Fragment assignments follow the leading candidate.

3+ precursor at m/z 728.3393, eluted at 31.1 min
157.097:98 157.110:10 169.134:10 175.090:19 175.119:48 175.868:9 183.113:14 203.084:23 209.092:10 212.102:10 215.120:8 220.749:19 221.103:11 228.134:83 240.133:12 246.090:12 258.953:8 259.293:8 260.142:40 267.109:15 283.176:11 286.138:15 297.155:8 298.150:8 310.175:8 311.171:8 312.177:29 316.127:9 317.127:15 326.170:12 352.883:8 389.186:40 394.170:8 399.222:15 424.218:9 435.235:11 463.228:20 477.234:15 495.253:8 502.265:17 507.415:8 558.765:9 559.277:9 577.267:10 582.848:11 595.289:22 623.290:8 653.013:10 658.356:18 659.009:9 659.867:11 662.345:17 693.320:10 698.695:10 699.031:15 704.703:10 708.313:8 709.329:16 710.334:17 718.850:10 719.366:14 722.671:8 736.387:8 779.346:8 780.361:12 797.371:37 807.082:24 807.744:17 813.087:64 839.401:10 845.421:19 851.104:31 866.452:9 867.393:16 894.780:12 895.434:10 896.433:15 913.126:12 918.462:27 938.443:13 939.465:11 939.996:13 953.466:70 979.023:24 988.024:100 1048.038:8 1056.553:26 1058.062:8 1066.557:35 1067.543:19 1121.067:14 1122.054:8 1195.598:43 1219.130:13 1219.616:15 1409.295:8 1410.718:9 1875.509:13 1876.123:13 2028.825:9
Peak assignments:
- y1 +R, 175.119
- y2 +H, 312.177
- y5 +PAD, 595.289
- y5 2+, 298.150
- y6 +N, 709.329
- y7 +A, 780.361
- y8 +S, 867.393
- y9 +A, 938.443
- b8, 953.466
- b8 2+, 477.234
- b9 2+ +Y, 558.765
- b10 2+ +E, 623.290
- y1-H2O, 157.110
- b12-H2O 2+, 693.320
- prec-NH3 3+, 722.671
Interpretation: RHEVTICNYEASANPADHR, very high, 99%
PTMs: none; Elemental formula: C90H139N31O31S; Monoisotopic mass: 2181.9974 Da; Error: -0.6 ppm; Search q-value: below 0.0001; Protein match: PITH domain-containing protein 1 (PITHD1, Q9GZP4)

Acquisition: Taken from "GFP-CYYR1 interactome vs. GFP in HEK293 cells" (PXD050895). The material is from Homo sapiens. Sample details: strain: HEK293; material: cell lysate; extract: GFP-Trap affinity pull-down. The protein sample was treated with trypsin for digestion. MS2 spectra: HCD, acquired on Q Exactive HF-X.